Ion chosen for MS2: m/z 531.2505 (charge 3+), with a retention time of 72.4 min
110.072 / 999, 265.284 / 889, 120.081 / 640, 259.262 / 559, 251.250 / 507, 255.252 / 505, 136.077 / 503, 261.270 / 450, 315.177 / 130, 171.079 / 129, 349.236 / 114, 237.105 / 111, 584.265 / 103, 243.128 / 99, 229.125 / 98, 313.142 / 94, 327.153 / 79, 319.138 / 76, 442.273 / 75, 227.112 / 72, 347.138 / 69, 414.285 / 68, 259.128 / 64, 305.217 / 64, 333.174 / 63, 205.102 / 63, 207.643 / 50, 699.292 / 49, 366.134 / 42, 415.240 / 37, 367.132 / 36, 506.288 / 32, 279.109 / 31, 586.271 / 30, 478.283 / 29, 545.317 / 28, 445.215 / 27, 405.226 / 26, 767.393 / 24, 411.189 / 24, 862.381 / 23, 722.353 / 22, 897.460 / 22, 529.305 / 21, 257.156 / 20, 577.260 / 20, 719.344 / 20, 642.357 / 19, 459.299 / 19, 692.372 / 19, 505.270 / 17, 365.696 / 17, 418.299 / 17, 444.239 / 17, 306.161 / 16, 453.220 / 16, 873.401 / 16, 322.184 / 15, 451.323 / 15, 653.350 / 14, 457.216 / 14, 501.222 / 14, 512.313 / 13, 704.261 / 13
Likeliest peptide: [+304.2071]-HSNSYDMFMR
Match confidence: 99%
Alternatives: none in contention
PTMs: a TMTpro tag on the N-terminus
Chemical formula: C62[13C]7H103N17[15N]2O20S2
Calculated monoisotopic mass: 1590.7244 Da
Stretches of unproven order: M9-R10
Peak labels:
* 110.072 = imm(H)
* 120.081 = imm(F)
* 136.077 = imm(Y)
* 584.265 = y4
* 442.273 = b1
* 414.285 = a1
* 305.217 = whole tag
* 699.292 = y5
* 529.305 = b2
* 365.696 = b4(2+)
* 306.161 = y2
* 453.220 = y3
* 322.184 = b3(2+)

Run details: Sample: Cricetulus griseus. Proteins were cut into peptides with trypsin. Measured on timsTOF Pro.